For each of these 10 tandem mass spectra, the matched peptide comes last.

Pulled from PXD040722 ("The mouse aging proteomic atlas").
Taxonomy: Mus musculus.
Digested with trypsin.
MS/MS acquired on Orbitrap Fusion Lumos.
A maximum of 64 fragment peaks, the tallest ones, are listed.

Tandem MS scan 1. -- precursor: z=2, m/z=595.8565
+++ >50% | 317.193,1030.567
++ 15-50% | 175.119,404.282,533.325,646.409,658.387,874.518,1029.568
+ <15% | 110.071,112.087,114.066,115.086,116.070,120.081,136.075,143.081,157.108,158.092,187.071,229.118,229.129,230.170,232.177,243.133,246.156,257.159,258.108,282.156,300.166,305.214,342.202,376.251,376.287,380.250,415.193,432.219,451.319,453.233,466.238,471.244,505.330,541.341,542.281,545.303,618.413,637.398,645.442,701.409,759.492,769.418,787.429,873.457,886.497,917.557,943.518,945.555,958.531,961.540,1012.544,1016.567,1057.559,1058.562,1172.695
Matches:
#1 (+304.21)-VELLDAAR (confidence 0.99)
PTMs: a TMTpro tag on the N-terminus
Cleavages seen: 7 of 7
Neutral mass: 1189.698 Da
Fragment annotation: {"112.087": "immonium R-NH3", "115.086": "int. AA-CO", "143.081": "int. AA", "157.108": "y1-H2O", "158.092": "y1-NH3", "175.119": "y1", "187.071": "int. DA", "229.118": "int. LD", "229.129": "y2-NH3", "243.133": "int. EL", "246.156": "y2", "258.108": "int. DAA", "300.166": "y3-NH3", "305.214": "intact tag", "317.193": "y3", "342.202": "int. LLD", "376.287": "a1", "404.282": "b1", "415.193": "y4-NH3", "432.219": "y4", "471.244": "int. ELLD", "505.330": "a2", "533.325": "b2", "545.303": "y5", "618.413": "a3", "646.409": "b3", "658.387": "y6", "759.492": "b4", "769.418": "y7-H2O", "787.429": "y7", "874.518": "b5", "917.557": "a6", "945.555": "b6"}

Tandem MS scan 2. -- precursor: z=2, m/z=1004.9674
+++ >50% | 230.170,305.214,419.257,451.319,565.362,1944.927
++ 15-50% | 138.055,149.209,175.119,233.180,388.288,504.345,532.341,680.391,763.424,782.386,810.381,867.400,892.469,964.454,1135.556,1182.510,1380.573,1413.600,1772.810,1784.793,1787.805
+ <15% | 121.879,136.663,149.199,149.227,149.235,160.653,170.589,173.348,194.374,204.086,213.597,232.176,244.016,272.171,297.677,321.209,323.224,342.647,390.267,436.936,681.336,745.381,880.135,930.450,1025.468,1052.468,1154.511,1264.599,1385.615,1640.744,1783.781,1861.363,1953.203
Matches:
#1 [+304.2071]-NIC[+45.9877]EGGEEM[+15.9949]DNK[+304.2071] (confidence 0.90)
Neutral mass: 2007.920 Da
Fragment annotation: {"305.214": "intact tag", "419.257": "b1", "451.319": "y1", "504.345": "a2", "532.341": "b2", "565.362": "y2", "680.391": "y3", "681.336": "b3", "763.424": "y4-CH4SO", "782.386": "a4", "810.381": "b4", "867.400": "b5", "892.469": "y5-CH4SO", "1135.556": "y8-CH4SO", "1154.511": "a8", "1182.510": "b8", "1264.599": "y9-CH4SO", "1380.573": "b10-CH4SO", "1413.600": "y10-CH4SO"}

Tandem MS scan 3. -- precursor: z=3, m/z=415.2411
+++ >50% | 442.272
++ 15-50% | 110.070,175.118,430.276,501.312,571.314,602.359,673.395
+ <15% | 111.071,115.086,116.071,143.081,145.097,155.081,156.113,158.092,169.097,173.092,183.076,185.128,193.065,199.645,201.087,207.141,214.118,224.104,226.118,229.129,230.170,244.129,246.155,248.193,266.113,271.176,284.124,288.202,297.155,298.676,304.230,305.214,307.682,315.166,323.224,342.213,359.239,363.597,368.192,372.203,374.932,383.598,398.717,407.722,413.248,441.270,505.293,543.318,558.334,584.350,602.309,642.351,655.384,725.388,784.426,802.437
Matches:
#1 (+304.21)-HAETAAALR (confidence 0.90)
#2 (+304.21)-HEATAAALR (confidence 0.05)
The order of two neighbouring residues is in doubt.
PTMs: a TMTpro tag on the N-terminus
Cleavages seen: 7 of 8
Neutral mass: 1242.701 Da
Fragment annotation, assuming the first: {"110.070": "immonium H", "115.086": "int. AA-CO", "143.081": "int. AA", "145.097": "int. TA-CO", "155.081": "int. TA-H2O", "158.092": "y1-NH3", "173.092": "int. TA", "175.118": "y1", "183.076": "int. AE-H2O", "185.128": "int. AL", "201.087": "int. AE", "214.118": "int. AAA", "226.118": "int. TAA-H2O", "244.129": "int. TAA", "271.176": "y2-NH3", "288.202": "y2", "305.214": "intact tag", "315.166": "int. TAAA", "342.213": "y3-NH3", "359.239": "y3", "372.203": "b4 2+", "398.717": "b5-H2O 2+", "407.722": "b5 2+", "413.248": "y4-NH3", "430.276": "y4", "442.272": "b1", "501.312": "y5", "584.350": "y6-H2O", "602.359": "y6", "642.351": "b3", "725.388": "b4-H2O", "784.426": "y8-H2O", "802.437": "y8"}

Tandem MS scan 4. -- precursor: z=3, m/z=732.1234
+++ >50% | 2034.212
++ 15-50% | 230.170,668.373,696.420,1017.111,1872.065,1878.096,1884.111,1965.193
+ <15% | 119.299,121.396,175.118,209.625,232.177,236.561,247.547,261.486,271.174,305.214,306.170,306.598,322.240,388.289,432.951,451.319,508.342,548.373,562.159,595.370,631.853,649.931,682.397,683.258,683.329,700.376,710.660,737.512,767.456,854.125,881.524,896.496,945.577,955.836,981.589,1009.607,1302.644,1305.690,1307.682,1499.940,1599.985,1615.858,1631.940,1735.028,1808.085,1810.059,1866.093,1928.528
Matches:
#1 (+304.21)-K(+304.21)K(+304.21)EEATSGK(+304.21) (confidence 0.90)
PTMs: a TMTpro tag on the N-terminus, a TMTpro tag on K1, a TMTpro tag on K2 and a TMTpro tag on K9
Cleavages seen: 7 of 8
Neutral mass: 2193.348 Da
Fragment annotation: {"305.214": "intact tag", "451.319": "y1", "508.342": "y2", "595.370": "y3", "649.931": "b3 2+", "696.420": "y4", "737.512": "b1", "767.456": "y5", "896.496": "y6", "1599.985": "b6"}

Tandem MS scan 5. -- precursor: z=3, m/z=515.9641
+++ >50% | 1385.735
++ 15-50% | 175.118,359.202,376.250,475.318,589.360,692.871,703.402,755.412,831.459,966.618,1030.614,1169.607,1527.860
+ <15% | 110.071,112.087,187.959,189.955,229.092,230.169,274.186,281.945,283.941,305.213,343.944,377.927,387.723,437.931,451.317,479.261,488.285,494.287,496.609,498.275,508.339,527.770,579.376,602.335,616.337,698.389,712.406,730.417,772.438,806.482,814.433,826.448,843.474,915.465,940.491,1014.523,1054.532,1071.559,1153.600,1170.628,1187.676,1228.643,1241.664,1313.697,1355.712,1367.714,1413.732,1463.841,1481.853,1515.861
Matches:
#1 (+304.21)-AVNNAGISRPSR (confidence 0.99)
PTMs: a TMTpro tag on the N-terminus
Cleavages seen: 9 of 11
Neutral mass: 1544.870 Da
Fragment annotation: {"112.087": "immonium R-NH3", "175.118": "y1", "229.092": "int. NN", "305.213": "intact tag", "359.202": "y3", "376.250": "b1", "475.318": "b2", "479.261": "y9 2+", "498.275": "y4-NH3", "527.770": "y10-NH3 2+", "589.360": "b3", "602.335": "y5", "698.389": "y6-NH3", "703.402": "b4", "755.412": "y7-NH3", "772.438": "y7", "814.433": "b6-NH3", "826.448": "y8-NH3", "831.459": "b6", "843.474": "y8", "940.491": "y9-NH3", "1054.532": "y10-NH3", "1071.559": "y10", "1153.600": "y11-NH3", "1170.628": "y11", "1187.676": "b9"}

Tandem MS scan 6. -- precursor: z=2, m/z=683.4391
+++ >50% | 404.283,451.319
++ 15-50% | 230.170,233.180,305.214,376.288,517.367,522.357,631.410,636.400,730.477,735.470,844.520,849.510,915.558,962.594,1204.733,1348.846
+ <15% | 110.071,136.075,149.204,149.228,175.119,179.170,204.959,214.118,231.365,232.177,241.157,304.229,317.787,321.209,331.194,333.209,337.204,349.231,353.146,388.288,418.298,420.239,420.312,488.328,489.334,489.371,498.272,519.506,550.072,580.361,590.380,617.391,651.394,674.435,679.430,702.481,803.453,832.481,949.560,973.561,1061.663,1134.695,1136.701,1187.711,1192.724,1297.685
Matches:
#1 (+304.21)-VINVNAK(+304.21) (confidence 0.99)
PTMs: a TMTpro tag on the N-terminus and a TMTpro tag on K7
Cleavages seen: 6 of 6
Neutral mass: 1364.864 Da
Fragment annotation: {"214.118": "int. NV", "305.214": "intact tag", "376.288": "a1", "404.283": "b1", "451.319": "y1", "489.371": "a2", "517.367": "b2", "522.357": "y2", "631.410": "b3", "636.400": "y3", "674.435": "prec-H2O 2+", "702.481": "a4", "730.477": "b4", "735.470": "y4", "832.481": "y5-NH3", "844.520": "b5", "849.510": "y5", "915.558": "b6", "962.594": "y6"}

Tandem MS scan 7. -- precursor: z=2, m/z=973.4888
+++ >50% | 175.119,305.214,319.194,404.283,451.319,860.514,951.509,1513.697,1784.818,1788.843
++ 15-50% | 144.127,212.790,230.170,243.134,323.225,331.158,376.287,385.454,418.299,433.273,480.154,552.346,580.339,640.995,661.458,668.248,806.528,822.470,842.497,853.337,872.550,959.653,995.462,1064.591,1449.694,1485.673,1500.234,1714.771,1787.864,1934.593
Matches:
#1 [+304.2071]-QFLEELLTTQC[+45.9877]DR (confidence 0.90)
Neutral mass: 1944.963 Da
Fragment annotation: {"175.119": "y1", "305.214": "intact tag", "331.158": "int. TTQ", "433.273": "b1", "480.154": "int. TTQC[+45.9877]", "552.346": "a2", "580.339": "b2", "668.248": "y5", "822.470": "b4", "951.509": "b5", "995.462": "y8", "1064.591": "b6", "1513.697": "y12"}

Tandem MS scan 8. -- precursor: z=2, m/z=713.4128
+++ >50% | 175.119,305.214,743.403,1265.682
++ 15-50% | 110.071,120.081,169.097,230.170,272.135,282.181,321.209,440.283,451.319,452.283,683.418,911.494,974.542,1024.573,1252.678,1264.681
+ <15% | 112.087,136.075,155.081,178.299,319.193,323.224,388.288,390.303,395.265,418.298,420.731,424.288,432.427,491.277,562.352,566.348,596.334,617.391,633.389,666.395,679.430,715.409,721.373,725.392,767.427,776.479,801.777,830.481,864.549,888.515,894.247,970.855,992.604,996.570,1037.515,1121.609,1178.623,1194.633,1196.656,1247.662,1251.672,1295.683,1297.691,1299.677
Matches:
#1 (+304.21)-FSGFPALINR (confidence 0.99)
PTMs: a TMTpro tag on the N-terminus
Cleavages seen: 6 of 9
Neutral mass: 1424.811 Da
Fragment annotation: {"112.087": "immonium R-NH3", "120.081": "immonium F", "175.119": "y1", "272.135": "y2-NH3", "282.181": "int. PAL", "305.214": "intact tag", "395.265": "int. PALI", "424.288": "a1", "452.283": "b1", "596.334": "b3", "666.395": "y6-NH3", "683.418": "y6", "715.409": "a4", "725.392": "b4-H2O", "743.403": "b4", "830.481": "y7", "911.494": "b6", "974.542": "y9", "1024.573": "b7"}

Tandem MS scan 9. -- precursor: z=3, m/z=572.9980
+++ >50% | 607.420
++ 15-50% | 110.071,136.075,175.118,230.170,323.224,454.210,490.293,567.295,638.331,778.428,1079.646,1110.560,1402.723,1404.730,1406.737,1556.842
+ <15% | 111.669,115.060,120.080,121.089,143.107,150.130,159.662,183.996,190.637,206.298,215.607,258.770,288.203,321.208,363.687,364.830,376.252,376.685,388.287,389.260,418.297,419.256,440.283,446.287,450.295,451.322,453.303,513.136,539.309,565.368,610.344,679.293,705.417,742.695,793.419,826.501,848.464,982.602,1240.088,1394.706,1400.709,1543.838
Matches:
#1 [+304.2071]-C[+45.9877]IAPIFDK[+304.2071]R (confidence 0.90)
Neutral mass: 1715.972 Da
Fragment annotation: {"120.080": "immonium F", "175.118": "y1", "454.210": "b1", "567.295": "b2", "607.420": "y2", "638.331": "b3", "705.417": "y3-NH3", "848.464": "b5", "982.602": "y5", "1079.646": "y6", "1110.560": "b7"}

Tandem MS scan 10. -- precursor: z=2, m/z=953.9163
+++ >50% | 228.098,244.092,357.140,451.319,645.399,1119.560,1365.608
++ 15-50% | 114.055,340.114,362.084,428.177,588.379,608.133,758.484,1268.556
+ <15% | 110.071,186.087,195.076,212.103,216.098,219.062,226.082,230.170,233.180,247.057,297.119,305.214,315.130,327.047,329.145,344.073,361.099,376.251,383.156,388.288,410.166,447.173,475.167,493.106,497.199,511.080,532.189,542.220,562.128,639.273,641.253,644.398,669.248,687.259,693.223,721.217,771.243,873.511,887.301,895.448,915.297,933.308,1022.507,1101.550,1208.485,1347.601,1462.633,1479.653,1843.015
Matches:
#1 [+42.0106]-ANEANPC[+45.9877]PC[+45.9877]DIGHK[+304.2071] (confidence 0.90)
Neutral mass: 1905.818 Da
Fragment annotation: {"110.071": "immonium H", "114.055": "b1", "186.087": "int. AN", "212.103": "int. NP", "216.098": "int. NE-CO", "219.062": "int. PC[+45.9877]-CO", "226.082": "int. NE-H2O", "228.098": "b2", "244.092": "int. NE", "247.057": "int. PC[+45.9877]", "297.119": "int. NEA-H2O", "305.214": "intact tag", "315.130": "int. NEA", "329.145": "a3", "340.114": "b3-NH3", "357.140": "b3", "361.099": "int. NPC[+45.9877]", "362.084": "int. PC[+45.9877]D", "410.166": "b4-H2O", "428.177": "b4", "451.319": "y1", "475.167": "int. PC[+45.9877]DI", "493.106": "int. PC[+45.9877]PC[+45.9877]", "511.080": "int. C[+45.9877]PC[+45.9877]D", "532.189": "int. PC[+45.9877]DIG", "542.220": "b5", "588.379": "y2", "608.133": "int. PC[+45.9877]PC[+45.9877]D", "639.273": "b6", "645.399": "y3", "669.248": "int. PC[+45.9877]DIGH", "721.217": "int. PC[+45.9877]PC[+45.9877]DI", "758.484": "y4", "771.243": "b7-NH3", "873.511": "y5", "1022.507": "y6", "1101.550": "y7-H2O", "1119.560": "y7", "1268.556": "y8", "1347.601": "y9-H2O", "1365.608": "y9", "1462.633": "y10-NH3", "1479.653": "y10"}